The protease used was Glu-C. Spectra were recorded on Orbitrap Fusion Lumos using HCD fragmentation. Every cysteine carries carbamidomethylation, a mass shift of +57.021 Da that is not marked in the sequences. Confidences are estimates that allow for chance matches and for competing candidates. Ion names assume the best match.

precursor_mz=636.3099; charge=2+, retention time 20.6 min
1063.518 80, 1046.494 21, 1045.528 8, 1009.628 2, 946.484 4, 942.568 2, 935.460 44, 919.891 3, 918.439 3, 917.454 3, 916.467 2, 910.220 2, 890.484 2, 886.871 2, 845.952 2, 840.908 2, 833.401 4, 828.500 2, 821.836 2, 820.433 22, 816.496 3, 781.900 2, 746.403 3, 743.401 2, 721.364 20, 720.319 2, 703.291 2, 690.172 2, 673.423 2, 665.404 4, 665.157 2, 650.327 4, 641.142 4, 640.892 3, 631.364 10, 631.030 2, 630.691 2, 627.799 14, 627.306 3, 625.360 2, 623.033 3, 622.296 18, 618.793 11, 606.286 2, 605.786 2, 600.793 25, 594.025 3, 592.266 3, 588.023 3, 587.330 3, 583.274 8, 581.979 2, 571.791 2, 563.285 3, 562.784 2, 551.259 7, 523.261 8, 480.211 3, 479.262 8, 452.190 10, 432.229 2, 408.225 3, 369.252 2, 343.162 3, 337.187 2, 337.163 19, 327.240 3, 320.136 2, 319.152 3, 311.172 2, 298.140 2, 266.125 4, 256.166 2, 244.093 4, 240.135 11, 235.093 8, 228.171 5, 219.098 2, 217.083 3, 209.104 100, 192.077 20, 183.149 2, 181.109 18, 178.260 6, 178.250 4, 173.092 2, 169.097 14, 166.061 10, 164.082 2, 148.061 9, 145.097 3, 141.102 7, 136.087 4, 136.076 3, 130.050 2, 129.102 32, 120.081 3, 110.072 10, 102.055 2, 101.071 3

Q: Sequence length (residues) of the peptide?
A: Residues: 11.

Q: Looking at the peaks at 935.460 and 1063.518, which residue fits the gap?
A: The step is 128.058; glutamine (Q) has residue mass 128.059 and matches it.

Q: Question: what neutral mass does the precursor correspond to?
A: From (m/z − 1.00728) × 2 we get 1270.605 Da.

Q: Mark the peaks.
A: y1 +E 148.06, y5 622.30, y6 +V 721.36, y7 +V 820.43, y8 +D 935.46, y9 +Q 1063.52, y10^2 +H 600.79, b2 +AH 209.10, b3 +Q 337.16, b4 +D 452.19, b5 +V 551.26, b6 +V 650.33, b8^2 +GR 432.23, b10^2 +FN 562.78, y1-H2O 130.05, y2-H2O 244.09, y8-H2O 917.45, y8-NH3 918.44, y9-NH3 1046.49, y9-H2O^2 523.26, b3-H2O 319.15, b3-NH3 320.14, a2 181.11, precursor-H2O^2 627.31, precursor-NH3^2 627.80, int VVG 256.17, int HQ 266.13, int QDV 343.16, imm. Q 101.07, imm. E 102.06, imm. H 110.07, imm. F 120.08

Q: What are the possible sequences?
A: AHQDVVGRFNE
Conf.: almost certain, 99%

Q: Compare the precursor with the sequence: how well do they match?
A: The theoretical value, m/z 636.3100, yields a relative error of -0.2 ppm.

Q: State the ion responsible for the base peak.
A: Peak m/z 209.104 -> b2: the first 2 residues (AH), charge 1+.

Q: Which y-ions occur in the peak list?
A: y1, y5, y6, y7, y8, y9 and y10.

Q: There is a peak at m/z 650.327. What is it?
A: m/z 650.327 is due to b6, that is, the first 6 residues (AHQDVV), charge 1+.